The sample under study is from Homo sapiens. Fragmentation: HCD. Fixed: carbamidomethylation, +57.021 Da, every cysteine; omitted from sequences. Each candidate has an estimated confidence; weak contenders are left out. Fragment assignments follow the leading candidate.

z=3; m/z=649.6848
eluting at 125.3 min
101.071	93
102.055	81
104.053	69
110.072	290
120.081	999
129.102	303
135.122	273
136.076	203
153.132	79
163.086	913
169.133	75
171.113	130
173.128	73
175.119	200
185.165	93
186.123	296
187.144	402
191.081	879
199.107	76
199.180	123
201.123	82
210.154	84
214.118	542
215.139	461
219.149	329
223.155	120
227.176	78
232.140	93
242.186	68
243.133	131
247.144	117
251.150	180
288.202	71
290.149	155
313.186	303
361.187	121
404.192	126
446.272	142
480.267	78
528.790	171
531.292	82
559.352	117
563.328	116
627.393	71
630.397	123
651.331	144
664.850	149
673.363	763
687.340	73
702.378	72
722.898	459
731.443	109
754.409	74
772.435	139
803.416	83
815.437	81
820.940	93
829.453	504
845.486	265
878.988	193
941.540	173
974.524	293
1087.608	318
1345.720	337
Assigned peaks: {"687.340": "y7", "815.437": "y8", "1345.720": "y13", "673.363": "y13++", "722.898": "y14++", "772.435": "y15++", "829.453": "y16++", "878.988": "y17++", "191.081": "b1", "290.149": "b2", "404.192": "b3", "664.850": "y13-NH3++", "820.940": "y16-NH3++", "163.086": "a1", "171.113": "PT-CO internal", "186.123": "GK internal", "199.107": "PT internal", "214.118": "VN internal", "313.186": "VNV internal", "531.292": "PTFGK internal", "120.081": "immonium F"}
Candidates, best first:
1) [Carbamyl]-FVNVVPTFGKKKGPNANS (prob. 90%)
Modified residues: carbamylation on the N-terminus
Elemental formula: C88H139N25O25
Mass error: -2.5 ppm
Bond coverage: 7 of 17
From protein: Ubiquitin-like FUBI-ribosomal protein eS30 fusion protein (FAU, P62861)
Position in protein: 116-133
Species: Homo sapiens
Precursor neutral mass: 1946.033 Da